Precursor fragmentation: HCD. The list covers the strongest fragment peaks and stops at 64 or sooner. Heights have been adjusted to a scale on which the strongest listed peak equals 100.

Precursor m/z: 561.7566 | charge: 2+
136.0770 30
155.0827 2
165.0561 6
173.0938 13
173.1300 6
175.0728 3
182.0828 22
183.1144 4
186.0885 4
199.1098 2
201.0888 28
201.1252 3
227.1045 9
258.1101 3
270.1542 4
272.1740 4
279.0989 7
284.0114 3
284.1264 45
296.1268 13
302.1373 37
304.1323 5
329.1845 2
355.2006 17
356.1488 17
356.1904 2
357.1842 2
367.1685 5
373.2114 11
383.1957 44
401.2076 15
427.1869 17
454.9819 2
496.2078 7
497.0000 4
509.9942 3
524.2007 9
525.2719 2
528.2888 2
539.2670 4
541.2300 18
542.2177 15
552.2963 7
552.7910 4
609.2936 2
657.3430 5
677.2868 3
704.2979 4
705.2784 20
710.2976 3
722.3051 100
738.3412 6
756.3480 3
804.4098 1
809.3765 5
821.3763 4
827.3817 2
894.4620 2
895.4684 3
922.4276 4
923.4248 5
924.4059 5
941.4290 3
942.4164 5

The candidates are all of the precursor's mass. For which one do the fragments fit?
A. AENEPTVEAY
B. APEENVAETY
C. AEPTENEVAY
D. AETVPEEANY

Candidate D. How many b and y ions does each candidate match? 5 for A, 4 for B, 4 for C and 13 for D.

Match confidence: near certain, 99%
Explained peaks: 722.3051 -> y6, 284.1264 -> b3-H2O, 383.1957 -> b4-H2O, 302.1373 -> b3, 136.0770 -> Y immonium, 201.0888 -> b2, 182.0828 -> y1, 705.2784 -> y6-NH3, 541.2300 -> int PEEAN, 356.1488 -> int PEE, 427.1869 -> int PEEA, 401.2076 -> b4, 296.1268 -> y2, 173.0938 -> a2, 373.2114 -> a4, 227.1045 -> int PE, 279.0989 -> y2-NH3, 496.2078 -> y4, 173.1300 -> int TV-CO, 738.3412 -> b7-H2O, 923.4248 -> b9-H2O, 924.4059 -> b9-NH3, 367.1685 -> y3, 809.3765 -> b8-H2O, 704.2979 -> y6-H2O, 821.3763 -> y7, 186.0885 -> int AN, 922.4276 -> y8, 183.1144 -> int TV-H2O, 201.1252 -> int TV, 756.3480 -> b7, 941.4290 -> b9, 609.2936 -> b6-H2O, 827.3817 -> b8, 199.1098 -> int PE-CO